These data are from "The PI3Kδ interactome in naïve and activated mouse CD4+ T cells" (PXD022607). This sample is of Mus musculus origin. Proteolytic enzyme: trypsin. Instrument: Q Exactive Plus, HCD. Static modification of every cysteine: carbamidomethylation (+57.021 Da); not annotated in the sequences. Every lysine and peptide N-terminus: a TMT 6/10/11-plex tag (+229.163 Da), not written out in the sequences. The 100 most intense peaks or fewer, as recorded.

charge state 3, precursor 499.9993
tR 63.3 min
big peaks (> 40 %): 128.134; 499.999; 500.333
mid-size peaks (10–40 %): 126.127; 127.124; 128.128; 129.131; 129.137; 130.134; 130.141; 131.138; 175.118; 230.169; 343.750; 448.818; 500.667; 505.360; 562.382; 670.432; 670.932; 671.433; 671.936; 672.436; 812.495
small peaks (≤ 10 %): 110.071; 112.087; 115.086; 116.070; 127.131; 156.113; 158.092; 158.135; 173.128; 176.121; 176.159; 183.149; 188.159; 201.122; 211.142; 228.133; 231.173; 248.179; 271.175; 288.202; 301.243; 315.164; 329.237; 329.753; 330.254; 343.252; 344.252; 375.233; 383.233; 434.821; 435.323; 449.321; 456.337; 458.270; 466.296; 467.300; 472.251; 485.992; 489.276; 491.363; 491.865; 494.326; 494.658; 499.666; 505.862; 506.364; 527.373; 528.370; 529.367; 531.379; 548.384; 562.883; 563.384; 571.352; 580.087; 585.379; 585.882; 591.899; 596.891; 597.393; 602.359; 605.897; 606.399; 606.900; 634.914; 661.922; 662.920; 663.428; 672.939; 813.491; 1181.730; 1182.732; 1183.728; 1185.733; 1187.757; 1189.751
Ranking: {"VKPLLNSIR": "99%"}
Modifications: only the fixed ones | Error: -3.2 ppm | Explained intensity: 77% | Backbone bonds with an ion: 7 of 8 | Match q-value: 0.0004 | Protein: Myosin-9 (Myh9, Q8VDD5) | Organism: Mus musculus
Peak labels:
112.087	imm. R-NH3
126.127	tag reporter
127.124	tag reporter
127.131	tag reporter
128.128	tag reporter
128.134	tag reporter
129.131	tag reporter
129.137	tag reporter
130.134	tag reporter
130.141	tag reporter
131.138	tag reporter
158.092	y(1)-NH3
173.128	int SI-CO
175.118	y(1)
176.121	y(1) M+1
183.149	int PL-CO
201.122	int SI
211.142	int PL
228.133	int LN
230.169	whole tag
231.173	whole tag M+1
271.175	y(2)-NH3
288.202	y(2)
301.243	a(1)
315.164	int LNS
329.237	b(1)
343.750	b(2)++
344.252	b(2)++ M+1
375.233	y(3)
448.818	b(4)++
449.321	b(4)++ M+1
472.251	y(4)-NH3
489.276	y(4)
494.326	precursor-NH3+++
494.658	precursor-NH3+++ M+1
499.999	precursor+++
500.333	precursor+++ M+1
500.667	precursor+++ M+2
505.360	b(5)++
505.862	b(5)++ M+1
506.364	b(5)++ M+2
562.382	b(6)++
562.883	b(6)++ M+1
563.384	b(6)++ M+2
585.379	y(8)++
585.882	y(8)++ M+1
596.891	b(7)-H2O++
597.393	b(7)-H2O++ M+1
602.359	y(5)
605.897	b(7)++
606.399	b(7)++ M+1
606.900	b(7)++ M+2
812.495	y(7)
813.491	y(7) M+1